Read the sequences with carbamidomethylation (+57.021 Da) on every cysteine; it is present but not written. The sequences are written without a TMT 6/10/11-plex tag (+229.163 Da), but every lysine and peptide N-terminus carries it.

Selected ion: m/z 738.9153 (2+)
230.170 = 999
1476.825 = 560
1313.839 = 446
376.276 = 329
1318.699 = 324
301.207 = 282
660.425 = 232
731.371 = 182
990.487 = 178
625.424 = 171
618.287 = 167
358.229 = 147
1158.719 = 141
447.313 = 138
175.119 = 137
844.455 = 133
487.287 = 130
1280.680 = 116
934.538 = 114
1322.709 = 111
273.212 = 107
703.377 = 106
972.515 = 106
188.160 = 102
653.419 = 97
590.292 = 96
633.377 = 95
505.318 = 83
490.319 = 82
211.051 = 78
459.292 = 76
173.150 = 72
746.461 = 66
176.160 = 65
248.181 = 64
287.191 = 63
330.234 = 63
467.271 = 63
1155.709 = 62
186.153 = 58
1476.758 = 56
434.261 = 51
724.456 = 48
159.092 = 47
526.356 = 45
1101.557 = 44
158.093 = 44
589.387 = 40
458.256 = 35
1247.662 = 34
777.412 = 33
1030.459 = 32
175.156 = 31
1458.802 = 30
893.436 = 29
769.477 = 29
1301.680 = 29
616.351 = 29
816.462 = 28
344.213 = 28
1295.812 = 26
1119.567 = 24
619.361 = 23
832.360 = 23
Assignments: 376.276 y1+ | 505.318 y2+ | 633.377 y3+ | 746.461 y4+ | 287.191 b1+ | 344.213 b2+ | 458.256 b4+ | 618.287 b5+ | 731.371 b6+ | 844.455 b7+ | 972.515 b8+ | 1101.557 b9+ | 616.351 y3-NH3+ | 590.292 a5+ | 703.377 a6+ | 816.462 a7+ | 1476.825 precursor+ | 230.170 tag ion
Ranking:
- GGGGCLLQEK (confidence 99%)
Mods: only the fixed ones
Calculated monoisotopic mass: 1475.8172 Da
Cleavages seen: 8 of 9
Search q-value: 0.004
Neutral mass: 1475.816 Da

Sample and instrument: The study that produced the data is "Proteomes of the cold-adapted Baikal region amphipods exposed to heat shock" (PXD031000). Experimental condition: organism: Eulimnogammarus verrucosus; material: whole body; mixed conditions: heat shock (24.6 °C, 24 h), control 6 °C before and after exposition, pooled reference. The proteins had been digested by trypsin. The measurements were made on Q Exactive. Fragments with a clear isotope pattern were recalculated as singly charged ions.